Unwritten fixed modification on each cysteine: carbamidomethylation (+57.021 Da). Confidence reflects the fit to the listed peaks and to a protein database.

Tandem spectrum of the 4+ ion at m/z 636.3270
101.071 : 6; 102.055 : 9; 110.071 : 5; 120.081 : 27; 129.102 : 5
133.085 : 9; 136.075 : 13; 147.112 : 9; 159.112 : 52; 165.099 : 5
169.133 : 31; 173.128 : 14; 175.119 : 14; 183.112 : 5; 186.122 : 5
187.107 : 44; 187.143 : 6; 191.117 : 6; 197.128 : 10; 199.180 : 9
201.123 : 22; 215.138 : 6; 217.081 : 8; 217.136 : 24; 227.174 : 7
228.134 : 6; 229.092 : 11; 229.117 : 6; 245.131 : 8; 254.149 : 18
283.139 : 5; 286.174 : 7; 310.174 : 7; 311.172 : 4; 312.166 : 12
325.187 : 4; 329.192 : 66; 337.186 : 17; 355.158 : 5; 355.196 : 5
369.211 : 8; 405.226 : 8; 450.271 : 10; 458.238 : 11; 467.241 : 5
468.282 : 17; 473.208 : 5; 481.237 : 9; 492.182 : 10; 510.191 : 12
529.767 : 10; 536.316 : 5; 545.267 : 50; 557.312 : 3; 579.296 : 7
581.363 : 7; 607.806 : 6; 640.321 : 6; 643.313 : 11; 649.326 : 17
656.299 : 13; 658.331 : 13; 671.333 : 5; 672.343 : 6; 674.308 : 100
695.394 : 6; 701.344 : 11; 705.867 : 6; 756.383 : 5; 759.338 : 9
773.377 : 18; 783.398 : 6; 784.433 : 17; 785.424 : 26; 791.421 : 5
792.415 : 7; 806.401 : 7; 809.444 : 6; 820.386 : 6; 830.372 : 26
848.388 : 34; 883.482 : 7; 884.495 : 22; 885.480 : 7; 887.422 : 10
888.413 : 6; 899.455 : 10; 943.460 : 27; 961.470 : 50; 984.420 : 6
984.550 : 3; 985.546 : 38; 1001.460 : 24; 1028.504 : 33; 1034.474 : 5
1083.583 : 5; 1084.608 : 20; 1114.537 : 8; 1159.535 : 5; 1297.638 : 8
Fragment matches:
175.12 → y1 +R
329.19 → y3 +PG
165.10 → y3²⁺
458.24 → y4 +E
545.27 → y5 +S
674.31 → y6 +E
773.38 → y7 +V
887.42 → y8 +N
1001.46 → y9 +N
1114.54 → y10 +I
791.42 → y15²⁺
883.48 → y17²⁺ +AL
510.19 → b5
848.39 → b9
961.47 → b10 +L
481.24 → b10²⁺
529.77 → b11²⁺ +P
579.30 → b12²⁺ +V
607.81 → b13²⁺ +G
658.33 → b14²⁺ +T
885.48 → b18²⁺
312.17 → y3-NH3
656.30 → y6-H2O
984.42 → y9-NH3
492.18 → b5-H2O
759.34 → b8-H2O
830.37 → b9-H2O
943.46 → b10-H2O
1297.64 → b14-H2O
649.33 → b14-H2O²⁺
705.87 → b15-H2O²⁺
102.06 → a1
169.13 → int PV-CO
187.14 → int TL-CO
197.13 → int PV
199.18 → int LI-CO
201.12 → int VE-CO
215.14 → int TL
217.08 → int ES
227.17 → int LI
228.13 → int IN
229.09 → int NN
229.12 → int VE
254.15 → int PVG
355.20 → int PVGT
405.23 → int HPLG
468.28 → int PVGTL
581.36 → int PVGTLI
110.07 → imm(H)
Top hit: EGDAHPLGALPVGTLINNVESEPGR [confident]
Chemical formula: C109H176N32O38; Error: -1.3 ppm; Bonds covered: 17 of 24; Protein match: Large ribosomal subunit protein uL2m (MRPL2, Q5T653); Residues: 178-202; Organism: Homo sapiens; Observed mass: 2541.279 Da

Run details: The sample originates from Homo sapiens. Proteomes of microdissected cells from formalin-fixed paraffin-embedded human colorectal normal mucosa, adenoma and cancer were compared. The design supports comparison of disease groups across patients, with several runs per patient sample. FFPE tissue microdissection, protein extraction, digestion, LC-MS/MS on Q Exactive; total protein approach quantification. Recorded for this sample: material: colorectal tissue, microdissected cells (FFPE); clinical group: cancer. Digestion enzyme: trypsin. Fragmentation was done with HCD.